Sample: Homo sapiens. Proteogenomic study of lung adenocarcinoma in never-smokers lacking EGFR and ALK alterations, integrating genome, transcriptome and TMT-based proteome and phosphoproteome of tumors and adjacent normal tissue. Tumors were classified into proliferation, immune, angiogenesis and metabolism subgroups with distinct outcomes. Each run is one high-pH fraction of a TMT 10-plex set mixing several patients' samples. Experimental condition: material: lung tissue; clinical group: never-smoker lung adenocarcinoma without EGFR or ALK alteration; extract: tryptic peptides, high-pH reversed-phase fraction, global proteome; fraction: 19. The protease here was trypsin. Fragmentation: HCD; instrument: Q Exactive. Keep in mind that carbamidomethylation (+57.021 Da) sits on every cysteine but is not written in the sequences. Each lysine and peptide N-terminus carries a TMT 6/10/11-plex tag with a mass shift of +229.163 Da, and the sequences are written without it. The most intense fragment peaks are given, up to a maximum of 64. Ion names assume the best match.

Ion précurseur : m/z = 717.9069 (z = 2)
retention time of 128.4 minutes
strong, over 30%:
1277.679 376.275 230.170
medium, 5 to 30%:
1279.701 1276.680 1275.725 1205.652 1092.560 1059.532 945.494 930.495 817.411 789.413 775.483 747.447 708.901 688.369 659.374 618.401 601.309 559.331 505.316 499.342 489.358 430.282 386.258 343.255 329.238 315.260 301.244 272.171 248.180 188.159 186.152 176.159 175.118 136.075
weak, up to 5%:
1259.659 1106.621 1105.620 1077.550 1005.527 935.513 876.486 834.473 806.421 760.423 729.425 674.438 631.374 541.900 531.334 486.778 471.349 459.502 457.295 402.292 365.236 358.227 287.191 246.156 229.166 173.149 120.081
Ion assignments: 376.275 -> y1, 505.316 -> y2, 618.401 -> y3, 747.447 -> y4, 876.486 -> y5, 1005.527 -> y6, 1092.560 -> y7, 343.255 -> b1, 430.282 -> b2, 559.331 -> b3, 688.369 -> b4, 817.411 -> b5, 930.495 -> b6, 1059.532 -> b7, 729.425 -> y4-H2O, 315.260 -> a1, 402.292 -> a2, 531.334 -> a3, 789.413 -> a5, 708.901 -> precursor-H2O^2, 230.170 -> tag ion
Proposed sequence: LSEEELEK [good] / LSEEEIEK [speculative]
Leucine and isoleucine cannot be told apart here.
Modified residues: only the fixed ones
Formula: C57[13C]8H109N11[15N]2O22
Calculated monoisotopic mass: 1433.8019 Da
Matched intensity: 52%
Cleavages seen: 7 of 7
Observed mass: 1433.799 Da